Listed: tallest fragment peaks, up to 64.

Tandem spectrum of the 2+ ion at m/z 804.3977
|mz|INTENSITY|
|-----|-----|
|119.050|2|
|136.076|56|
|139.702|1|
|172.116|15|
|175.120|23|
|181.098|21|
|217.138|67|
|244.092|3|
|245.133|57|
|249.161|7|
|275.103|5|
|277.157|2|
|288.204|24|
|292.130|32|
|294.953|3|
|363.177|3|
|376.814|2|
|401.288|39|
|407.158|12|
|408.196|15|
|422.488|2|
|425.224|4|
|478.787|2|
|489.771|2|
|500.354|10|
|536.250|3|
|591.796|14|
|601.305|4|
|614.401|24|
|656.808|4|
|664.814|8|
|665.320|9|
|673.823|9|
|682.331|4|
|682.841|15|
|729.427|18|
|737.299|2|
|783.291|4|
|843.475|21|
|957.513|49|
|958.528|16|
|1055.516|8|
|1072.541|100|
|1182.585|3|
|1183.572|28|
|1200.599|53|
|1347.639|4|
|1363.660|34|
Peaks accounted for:
y(1)	175.120
y(2)	288.204
y(3)	401.288
y(4)	500.354
y(5)	614.401
y(6)	729.427
y(7)	843.475
y(8)	957.513
y(9)	1072.541
y(10)	1200.599
y(11)	1363.660
y(11)(2+)	682.331
b(2)	245.133
b(3)	408.196
b(4)	536.250
y(9)-NH3	1055.516
y(10)-H2O	1182.585
y(10)-NH3	1183.572
y(10)-H2O(2+)	591.796
y(11)-NH3(2+)	673.823
a(2)	217.138
internal-QD	244.092
internal-LY-CO	249.161
internal-LY	277.157
internal-YQ	292.130
internal-YQD	407.158
immonium Y	136.076
Candidate: MLYQDNNDNVILR
Chance of being right: 99%
Monoisotopic mass: 1606.7773 Da
Precursor error: +2.2 ppm
Intensity explained: 85%
Cleavages seen: 11 of 12
Protein: Growth/differentiation factor 3 (GDF3, Q9NR23)
Residues: 339-351
Species: Homo sapiens
Order not fixed by the main ion series: M1-L2

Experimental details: Sample source (organism): Homo sapiens. MS2 fragmentation method: HCD.